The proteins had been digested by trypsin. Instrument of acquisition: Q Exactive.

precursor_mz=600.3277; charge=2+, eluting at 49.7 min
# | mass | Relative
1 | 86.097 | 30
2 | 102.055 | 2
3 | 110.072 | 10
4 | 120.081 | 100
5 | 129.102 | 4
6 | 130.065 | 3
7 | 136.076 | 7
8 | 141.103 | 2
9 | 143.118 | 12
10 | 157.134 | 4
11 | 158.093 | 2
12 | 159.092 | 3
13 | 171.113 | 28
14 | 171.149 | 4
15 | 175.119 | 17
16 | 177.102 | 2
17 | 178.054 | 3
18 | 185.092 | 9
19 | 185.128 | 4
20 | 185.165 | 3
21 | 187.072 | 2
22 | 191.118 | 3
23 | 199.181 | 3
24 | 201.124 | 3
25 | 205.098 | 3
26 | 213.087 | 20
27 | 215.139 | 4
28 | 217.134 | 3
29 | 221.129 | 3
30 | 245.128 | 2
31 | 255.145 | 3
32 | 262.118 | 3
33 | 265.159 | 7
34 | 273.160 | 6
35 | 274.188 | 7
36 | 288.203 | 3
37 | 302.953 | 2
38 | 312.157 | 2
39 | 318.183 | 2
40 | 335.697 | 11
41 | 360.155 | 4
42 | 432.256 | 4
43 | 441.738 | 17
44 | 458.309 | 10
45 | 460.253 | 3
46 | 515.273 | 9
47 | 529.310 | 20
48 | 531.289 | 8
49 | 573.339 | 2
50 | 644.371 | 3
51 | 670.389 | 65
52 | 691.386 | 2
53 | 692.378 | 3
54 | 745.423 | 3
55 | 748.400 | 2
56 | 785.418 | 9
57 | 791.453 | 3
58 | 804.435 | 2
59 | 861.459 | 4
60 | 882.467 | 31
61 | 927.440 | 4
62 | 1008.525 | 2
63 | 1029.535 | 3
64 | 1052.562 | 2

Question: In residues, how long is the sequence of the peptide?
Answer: 11 residues.

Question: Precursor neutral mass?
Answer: 1198.641 Da, from (m/z − 1.00728) × 2.

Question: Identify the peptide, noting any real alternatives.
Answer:
- VAFPDPDVIAR (confidence 0.98)

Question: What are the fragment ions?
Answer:
120.081	imm F
670.389	y6
882.467	y8
86.097	imm L/I
171.113	b2
213.087	internal-PD
175.119	y1
441.738	y8(2+)
143.118	a2
335.697	y6(2+)
458.309	y4
185.092	internal-PD-28
785.418	y7
515.273	y9(2+)
185.128	internal-IA
360.155	internal-FPD
157.134	internal-IA-28
1029.535	y9
217.134	internal-FP-28
158.093	y1-17
245.128	internal-FP
318.183	b3
573.339	y5
312.157	internal-PDV
Likely also present: IGAVHNVVFGGFAPSAVR, 3+, precursor 600.00. Ions: y2 274.188, y4 432.256, y5 529.310, b7 691.386, y8 804.435, y9 861.459, y10 1008.525